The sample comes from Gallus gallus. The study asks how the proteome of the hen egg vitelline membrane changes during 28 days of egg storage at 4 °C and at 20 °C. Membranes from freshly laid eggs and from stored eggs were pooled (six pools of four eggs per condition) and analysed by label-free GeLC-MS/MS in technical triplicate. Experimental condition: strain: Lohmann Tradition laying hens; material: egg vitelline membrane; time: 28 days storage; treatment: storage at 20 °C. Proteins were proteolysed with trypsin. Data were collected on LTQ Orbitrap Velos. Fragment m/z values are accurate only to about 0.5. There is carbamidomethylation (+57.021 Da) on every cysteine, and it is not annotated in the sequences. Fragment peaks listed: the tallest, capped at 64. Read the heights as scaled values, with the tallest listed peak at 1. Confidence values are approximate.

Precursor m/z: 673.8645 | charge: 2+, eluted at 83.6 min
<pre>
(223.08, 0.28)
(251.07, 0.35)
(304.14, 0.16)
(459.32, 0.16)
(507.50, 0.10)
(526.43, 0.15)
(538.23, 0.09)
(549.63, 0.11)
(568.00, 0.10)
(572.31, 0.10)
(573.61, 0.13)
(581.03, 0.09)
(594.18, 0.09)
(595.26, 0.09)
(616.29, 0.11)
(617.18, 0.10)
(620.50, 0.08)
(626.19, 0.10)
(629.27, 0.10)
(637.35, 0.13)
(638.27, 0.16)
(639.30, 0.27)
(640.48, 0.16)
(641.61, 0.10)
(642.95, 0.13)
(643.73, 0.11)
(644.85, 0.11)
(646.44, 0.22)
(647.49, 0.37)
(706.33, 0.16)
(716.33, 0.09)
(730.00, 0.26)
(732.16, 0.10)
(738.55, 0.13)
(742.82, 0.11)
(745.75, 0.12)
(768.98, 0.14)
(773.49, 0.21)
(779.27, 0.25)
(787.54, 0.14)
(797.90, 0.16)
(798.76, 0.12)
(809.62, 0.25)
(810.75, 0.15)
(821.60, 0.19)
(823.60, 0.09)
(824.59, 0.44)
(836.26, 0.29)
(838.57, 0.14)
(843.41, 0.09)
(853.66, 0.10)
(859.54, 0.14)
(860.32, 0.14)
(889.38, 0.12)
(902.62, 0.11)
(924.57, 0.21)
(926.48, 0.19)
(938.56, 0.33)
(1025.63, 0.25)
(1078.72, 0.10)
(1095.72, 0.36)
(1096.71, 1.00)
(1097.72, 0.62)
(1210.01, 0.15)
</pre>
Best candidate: HIATDAVLFFGR
Certainty: 0.99
Competing matches: none
Modified residues: none; Formula: C63H95N17O16; Calculated mass: 1345.7143 Da; Mass error: +0.1 ppm; Matched intensity: 33%; Bond coverage: 7 of 11; Source protein: OVA (OVA, A0A2H4Y7U4); Position in protein: 371-382
Identified fragments: 526.43 = y4, 639.30 = y5 +L, 738.55 = y6 +V, 809.62 = y7 +A, 924.57 = y8 +D, 1025.63 = y9 +T, 1096.71 = y10 +A, 251.07 = b2 +HI, 538.23 = b5 +ATD, 821.60 = b8 +AVL, 304.14 = b3-H2O, 810.75 = y7 iso1, 1097.72 = y10 iso1